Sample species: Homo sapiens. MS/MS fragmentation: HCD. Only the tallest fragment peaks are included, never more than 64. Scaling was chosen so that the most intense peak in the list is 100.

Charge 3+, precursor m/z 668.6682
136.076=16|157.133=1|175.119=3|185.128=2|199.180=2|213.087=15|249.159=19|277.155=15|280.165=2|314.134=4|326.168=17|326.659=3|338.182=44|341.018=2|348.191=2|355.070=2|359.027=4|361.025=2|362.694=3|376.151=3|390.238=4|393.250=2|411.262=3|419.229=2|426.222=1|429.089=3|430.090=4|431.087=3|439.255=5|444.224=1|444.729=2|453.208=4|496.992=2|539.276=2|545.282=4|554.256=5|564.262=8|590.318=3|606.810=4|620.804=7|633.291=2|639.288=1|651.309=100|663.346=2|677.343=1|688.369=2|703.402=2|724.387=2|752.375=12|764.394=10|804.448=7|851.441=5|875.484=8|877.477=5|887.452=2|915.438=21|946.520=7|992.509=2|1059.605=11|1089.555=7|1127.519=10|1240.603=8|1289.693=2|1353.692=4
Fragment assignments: 175.12 [y(1)], 338.18 [y(2)], 453.21 [y(3)], 554.26 [y(4)], 651.31 [y(5)], 764.39 [y(6)], 877.48 [y(7)], 992.51 [y(8)], 1089.56 [y(9)], 545.28 [y(9)++], 639.29 [b(6)], 752.38 [b(7)], 915.44 [b(8)], 1127.52 [b(10)], 564.26 [b(10)++], 1240.60 [b(11)], 620.80 [b(11)++], 1353.69 [b(12)], 677.34 [b(12)++], 851.44 [b(8)-CH4SO], 1289.69 [b(12)-CH4SO], 213.09 [internal PD], 249.16 [internal LY-CO], 277.16 [internal LY], 314.13 [internal PTD], 326.17 [internal PDL], 376.15 [internal YPD], 439.26 [internal PDLL], 136.08 [imm. Y]
Peptide call: PTHVM[Oxidation]GLYPDLLPTDYR - 99%
Mods: oxidation on M5; Mass error: +0.3 ppm; Bond coverage: 11 of 16; Source protein: Vam6/Vps39-like protein (VPS39, Q96JC1); Location: 376-392; Precursor neutral mass: 2002.983 Da